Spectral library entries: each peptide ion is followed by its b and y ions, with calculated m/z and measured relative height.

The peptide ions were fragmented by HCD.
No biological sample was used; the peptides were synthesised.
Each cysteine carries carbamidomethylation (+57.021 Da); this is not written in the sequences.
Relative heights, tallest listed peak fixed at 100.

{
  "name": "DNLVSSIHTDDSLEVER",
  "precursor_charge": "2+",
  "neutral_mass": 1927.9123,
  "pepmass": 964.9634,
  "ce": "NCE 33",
  "moz": [175.119,230.077,343.161,403.230,442.230,532.273,600.778,732.389,744.352,847.416,866.437,962.443,1063.490,1200.549,1313.633,1400.665,1487.697,1586.766],
  "h": [30,100,86,10,21,8,29,30,17,20,11,27,62,88,23,21,67,12],
  "label": ["y1","b2","b3","y3","b4","y4","y10++","y6","y13++","y7","b8","y8","y9","y10","y11","y12","y13","y14"]
}

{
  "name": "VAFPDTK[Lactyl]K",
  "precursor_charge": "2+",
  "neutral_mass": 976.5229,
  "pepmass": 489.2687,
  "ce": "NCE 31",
  "moz": [147.113,171.113,318.181,330.682,347.229,404.216,448.277,530.261,563.304,660.356,807.425,831.425,878.462],
  "h": [17,49,5,52,7,29,14,1,17,100,25,1,14],
  "label": ["y1","b2","b3","y5++","y2","y6++","y3","b5","y4","y5","y6","b7","y7"]
}

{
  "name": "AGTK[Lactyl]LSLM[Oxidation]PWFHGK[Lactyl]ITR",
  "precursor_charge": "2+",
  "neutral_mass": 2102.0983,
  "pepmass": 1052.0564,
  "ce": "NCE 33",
  "moz": [129.066,175.119,230.114,276.167,389.251,430.230,543.314,607.327,646.388,783.447,930.516,1213.648,1360.683],
  "h": [4,15,14,8,9,12,10,7,27,26,16,100,7],
  "label": ["b2","y1","b3","y2","y3","b4","b5","y9++","y5","y6","y7","y9","y10"]
}

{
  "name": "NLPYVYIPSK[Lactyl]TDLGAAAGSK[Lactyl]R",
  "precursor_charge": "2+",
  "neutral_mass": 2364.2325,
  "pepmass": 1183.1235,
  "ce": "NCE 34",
  "moz": [175.119,228.134,325.187,462.267,488.250,519.289,587.319,590.326,661.363,750.382,751.894,789.421,863.466,902.505,1017.532,1118.580,1318.696,1405.728,1502.781,1615.865,1778.928,1877.997],
  "h": [11,5,9,1,3,3,7,4,4,6,2,6,3,21,3,7,3,3,100,13,13,2],
  "label": ["y1","b2","b3","y3","b4","y4","b5","y5","y6","b6","y14++","y8","b7","y9","y10","y11","y12","y13","y14","y15","y16","y17"]
}

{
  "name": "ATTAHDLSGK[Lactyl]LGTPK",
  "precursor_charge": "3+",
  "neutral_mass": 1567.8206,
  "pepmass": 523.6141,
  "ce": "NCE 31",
  "moz": [147.113,173.092,244.166,274.140,345.177,345.213,358.221,386.732,399.193,402.235,430.248,482.236,515.319,527.762,584.304,597.263,612.833,648.351,698.875,710.347,715.435,749.399,772.456,854.400,859.488,972.572,1054.516,1087.599,1224.658,1295.695],
  "h": [60,49,100,3,7,6,8,4,2,31,8,14,79,3,1,17,30,2,41,10,6,12,23,7,14,10,8,7,1,1],
  "label": ["y1","b2","y2","b3","b4","y3","y6++","y7++","b8++","y4","y8++","b5","y5","b10++","b11++","b6","y11++","y12++","y13++","b7","y6","y14++","y7","b9","y8","y9","b10","y10","y11","y12"]
}

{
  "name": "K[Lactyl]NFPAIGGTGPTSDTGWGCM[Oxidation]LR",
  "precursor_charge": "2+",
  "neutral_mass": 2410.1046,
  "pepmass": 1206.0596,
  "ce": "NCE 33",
  "moz": [175.119,315.166,462.235,743.409,1453.620],
  "h": [21,100,70,10,13],
  "label": ["y1","b2","b3","b6","y13"]
}

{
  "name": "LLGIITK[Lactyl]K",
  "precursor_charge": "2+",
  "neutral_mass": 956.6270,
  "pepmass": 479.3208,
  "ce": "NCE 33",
  "moz": [147.113,227.175,284.197,347.229,397.281,422.779,448.277,561.361,674.445,731.466,844.550],
  "h": [9,30,32,38,3,2,46,44,7,100,14],
  "label": ["y1","b2","b3","y2","b4","y7++","y3","y4","y5","y6","y7"]
}

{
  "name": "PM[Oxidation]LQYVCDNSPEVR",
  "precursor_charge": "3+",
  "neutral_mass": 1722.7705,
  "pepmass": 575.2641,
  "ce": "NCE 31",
  "moz": [175.119,245.095,250.645,274.187,294.161,351.182,358.180,403.230,408.696,486.238,500.283,587.315,649.301,701.358,748.370,816.385,908.400],
  "h": [61,46,22,43,16,3,14,6,2,85,100,28,58,32,32,35,1],
  "label": ["y1","b2","y4++","y2","y5++","y6++","b3","y3","y7++","b4","y4","y5","b5","y6","b6","y7","b7"]
}